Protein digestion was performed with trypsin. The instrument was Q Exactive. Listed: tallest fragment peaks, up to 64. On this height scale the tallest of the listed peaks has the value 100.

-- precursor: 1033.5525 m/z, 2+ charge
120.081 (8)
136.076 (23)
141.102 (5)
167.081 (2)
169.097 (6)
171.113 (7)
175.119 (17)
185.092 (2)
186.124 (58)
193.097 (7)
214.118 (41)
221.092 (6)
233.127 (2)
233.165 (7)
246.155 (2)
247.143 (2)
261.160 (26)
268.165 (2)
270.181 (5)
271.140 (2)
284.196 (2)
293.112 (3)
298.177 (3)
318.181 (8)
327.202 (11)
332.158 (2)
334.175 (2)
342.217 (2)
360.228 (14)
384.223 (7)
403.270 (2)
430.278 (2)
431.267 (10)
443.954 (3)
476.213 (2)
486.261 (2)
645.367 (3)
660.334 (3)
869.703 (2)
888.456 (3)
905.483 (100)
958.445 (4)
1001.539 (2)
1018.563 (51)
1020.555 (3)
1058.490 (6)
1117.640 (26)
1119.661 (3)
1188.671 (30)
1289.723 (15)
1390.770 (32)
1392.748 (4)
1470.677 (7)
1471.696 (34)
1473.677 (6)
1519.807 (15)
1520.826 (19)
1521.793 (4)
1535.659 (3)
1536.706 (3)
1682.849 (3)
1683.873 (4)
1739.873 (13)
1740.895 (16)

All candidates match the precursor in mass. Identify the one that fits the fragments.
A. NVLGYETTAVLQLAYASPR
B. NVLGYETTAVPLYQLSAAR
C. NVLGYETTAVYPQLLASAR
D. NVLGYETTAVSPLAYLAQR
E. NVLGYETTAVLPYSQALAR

E, that is, NVLGYETTAVLPYSQALAR.

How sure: 99%
Peaks accounted for:
136.076	imm(Y)
171.113	int LG
175.119	y1
186.124	a2
193.097	int GY-28
214.118	b2
221.092	int GY
246.155	y2
270.181	int VLG
284.196	int AVL
293.112	int YE
327.202	b3
334.175	int LGY
342.217	y3-17
384.223	b4
430.278	y4
476.213	int PYSQ
645.367	y6
660.334	int PYSQAL
888.456	y8-17
905.483	y8
1001.539	y9-17
1018.563	y9
1117.640	y10
1188.671	y11
1289.723	y12
1390.770	y13
1519.807	y14
1682.849	y15
1739.873	y16